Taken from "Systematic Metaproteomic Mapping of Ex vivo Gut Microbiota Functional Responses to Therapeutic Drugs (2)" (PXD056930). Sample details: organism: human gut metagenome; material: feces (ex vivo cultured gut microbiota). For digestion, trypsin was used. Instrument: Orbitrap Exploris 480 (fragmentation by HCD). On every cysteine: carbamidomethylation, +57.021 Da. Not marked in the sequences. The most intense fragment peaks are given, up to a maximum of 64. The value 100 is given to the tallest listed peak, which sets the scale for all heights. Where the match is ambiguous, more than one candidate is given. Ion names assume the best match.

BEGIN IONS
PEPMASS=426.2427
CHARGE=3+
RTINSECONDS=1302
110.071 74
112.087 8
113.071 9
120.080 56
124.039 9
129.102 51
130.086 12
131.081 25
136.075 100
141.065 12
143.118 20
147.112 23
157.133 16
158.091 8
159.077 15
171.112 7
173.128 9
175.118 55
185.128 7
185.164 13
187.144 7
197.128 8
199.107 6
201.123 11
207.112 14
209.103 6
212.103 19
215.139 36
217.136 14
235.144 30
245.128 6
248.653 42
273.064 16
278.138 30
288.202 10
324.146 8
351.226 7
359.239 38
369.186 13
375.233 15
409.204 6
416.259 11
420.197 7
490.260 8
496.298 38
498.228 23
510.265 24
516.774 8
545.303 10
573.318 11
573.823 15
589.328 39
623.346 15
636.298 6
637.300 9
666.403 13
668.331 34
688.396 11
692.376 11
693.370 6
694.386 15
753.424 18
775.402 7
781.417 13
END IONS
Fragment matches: y1 at 175.118 | y2 at 288.202 | y3 at 359.239 | y4 at 496.298 | y4^2 at 248.653 | y6 at 666.403 | b3 at 369.186 | b4 at 498.228 | b6 at 668.331 | b7 at 781.417 | y1-17 at 158.091 | a7 at 753.424 | imm. H at 110.071 | imm. R-17 at 112.087
Hits:
* RPDEIGIHALR [99%]
Modified residues: none; Matched intensity: 32%; Bond coverage: 8 of 10; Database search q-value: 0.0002; Precursor neutral mass: 1275.706 Da; Stretches of unproven order: R1-D3